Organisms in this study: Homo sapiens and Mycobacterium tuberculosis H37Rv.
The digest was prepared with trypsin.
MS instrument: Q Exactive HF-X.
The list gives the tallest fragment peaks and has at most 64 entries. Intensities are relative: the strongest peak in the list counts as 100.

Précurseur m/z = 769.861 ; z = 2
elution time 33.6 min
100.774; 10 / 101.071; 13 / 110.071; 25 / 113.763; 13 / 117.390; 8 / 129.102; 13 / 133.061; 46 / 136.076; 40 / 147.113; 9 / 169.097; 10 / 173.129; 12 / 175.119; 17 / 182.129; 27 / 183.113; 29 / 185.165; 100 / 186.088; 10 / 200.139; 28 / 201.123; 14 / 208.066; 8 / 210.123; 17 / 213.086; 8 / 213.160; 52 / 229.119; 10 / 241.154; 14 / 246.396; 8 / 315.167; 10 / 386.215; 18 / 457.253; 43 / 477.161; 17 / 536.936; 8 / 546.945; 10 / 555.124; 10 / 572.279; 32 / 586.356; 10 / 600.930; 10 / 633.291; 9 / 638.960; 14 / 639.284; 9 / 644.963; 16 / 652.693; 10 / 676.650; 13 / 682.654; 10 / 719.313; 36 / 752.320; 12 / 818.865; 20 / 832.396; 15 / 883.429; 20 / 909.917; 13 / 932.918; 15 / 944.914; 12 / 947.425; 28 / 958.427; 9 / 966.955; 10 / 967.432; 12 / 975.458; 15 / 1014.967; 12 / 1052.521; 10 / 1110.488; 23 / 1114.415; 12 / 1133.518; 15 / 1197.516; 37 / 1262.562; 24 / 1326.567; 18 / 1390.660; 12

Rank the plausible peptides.
IVESYDLM[Oxidation]N[Deamidated]AGGPR
Est. probability: 99%
Close rivals: none

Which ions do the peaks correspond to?
136.076 [immonium Y], 175.119 [y1], 185.165 [a2], 186.088 [int(AGG)], 201.123 [int(VE-CO)], 213.160 [b2], 229.119 [int(VE)], 386.215 [y4], 457.253 [y5], 572.279 [y6], 719.313 [y7], 832.396 [y8], 883.429 [y9-CH4SO], 947.425 [y9], 1110.488 [y10], 1133.518 [y11-CH4SO], 1197.516 [y11], 1262.562 [y12-CH4SO], 1326.567 [y12]

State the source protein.
3-oxoacyl-[acyl-carrier-protein] synthase 1 (kasA, P9WQD9, Mycobacterium tuberculosis), residues 122 to 135.